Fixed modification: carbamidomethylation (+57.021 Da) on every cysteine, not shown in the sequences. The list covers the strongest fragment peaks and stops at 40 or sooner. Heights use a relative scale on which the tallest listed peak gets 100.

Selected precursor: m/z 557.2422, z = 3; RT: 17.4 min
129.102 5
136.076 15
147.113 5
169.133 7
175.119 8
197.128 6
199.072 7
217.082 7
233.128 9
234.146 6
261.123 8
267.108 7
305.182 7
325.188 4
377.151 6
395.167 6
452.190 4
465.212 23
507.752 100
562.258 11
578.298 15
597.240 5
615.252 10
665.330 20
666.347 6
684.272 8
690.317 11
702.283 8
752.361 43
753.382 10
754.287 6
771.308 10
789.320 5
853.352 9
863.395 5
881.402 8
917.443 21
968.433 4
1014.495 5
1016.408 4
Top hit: EHQGYSSESSICASK [confident]
PTMs: only the fixed ones; Mass error: -0.1 ppm; Backbone bonds with an ion: 13 of 14; Protein's organism: Homo sapiens; Precursor neutral mass: 1668.705 Da; Order not shown by the fragments: E1-H2
Fragment assignments:
  129.102 y1-H2O
  136.076 Imm-Y
  147.113 y1
  199.072 SE-H2O internal
  217.082 SE internal
  234.146 y2
  267.108 b2
  305.182 y3
  395.167 b3
  452.190 b4
  465.212 y4
  578.298 y5
  597.240 b5-H2O
  615.252 b5
  665.330 y6
  684.272 b6-H2O
  702.283 b6
  752.361 y7
  771.308 b7-H2O
  789.320 b7
  863.395 y8-H2O
  881.402 y8
  968.433 y9

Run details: In terms of species, the sample is from Homo sapiens. Experimental condition: strain: U2OS; treatment: hydroxyurea; time: 2 h; extract: His10-SUMO-2 conjugate purification (denaturing). Digestion of the proteins employed trypsin. MS2 fragmentation method: HCD.